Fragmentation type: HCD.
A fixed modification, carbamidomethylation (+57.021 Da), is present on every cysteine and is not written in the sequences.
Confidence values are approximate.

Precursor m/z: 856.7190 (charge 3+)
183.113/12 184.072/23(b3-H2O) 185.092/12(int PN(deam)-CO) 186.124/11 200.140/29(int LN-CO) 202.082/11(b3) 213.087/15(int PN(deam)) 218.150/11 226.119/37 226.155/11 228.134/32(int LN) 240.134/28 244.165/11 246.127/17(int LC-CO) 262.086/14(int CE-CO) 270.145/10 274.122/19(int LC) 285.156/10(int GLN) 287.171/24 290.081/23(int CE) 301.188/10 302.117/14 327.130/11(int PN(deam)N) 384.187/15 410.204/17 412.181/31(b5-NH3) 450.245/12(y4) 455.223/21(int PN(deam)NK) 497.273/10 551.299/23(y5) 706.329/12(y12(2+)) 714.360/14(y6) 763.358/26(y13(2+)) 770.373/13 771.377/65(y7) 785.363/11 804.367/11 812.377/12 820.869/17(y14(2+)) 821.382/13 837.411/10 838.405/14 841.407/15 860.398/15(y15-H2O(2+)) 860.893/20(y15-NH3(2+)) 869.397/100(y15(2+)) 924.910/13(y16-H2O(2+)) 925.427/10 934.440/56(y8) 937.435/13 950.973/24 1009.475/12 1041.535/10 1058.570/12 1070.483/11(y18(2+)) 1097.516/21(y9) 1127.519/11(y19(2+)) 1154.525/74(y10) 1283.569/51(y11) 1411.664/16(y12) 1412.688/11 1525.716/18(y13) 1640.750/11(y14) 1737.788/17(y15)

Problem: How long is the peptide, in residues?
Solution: The peptide is 23 residues long.

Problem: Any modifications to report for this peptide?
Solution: Yes, namely deamidation on N10.

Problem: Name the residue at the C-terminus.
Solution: Arginine, i.e. R.

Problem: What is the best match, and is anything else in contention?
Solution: GSGLNLCEPN(deam)NKEGYYGYTGAFR
Estimated confidence: highly likely

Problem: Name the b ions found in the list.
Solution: b3.

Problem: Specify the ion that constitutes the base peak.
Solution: m/z 869.397 corresponds to y15(2+), i.e. the last 15 residues (PNNKEGYYGYTGAFR), charge 2+.

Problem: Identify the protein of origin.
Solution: Serotransferrin (TF, P02787), residues 519 to 541.

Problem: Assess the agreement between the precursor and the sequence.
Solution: The theoretical m/z is 856.7202, which gives an error of -1.4 ppm.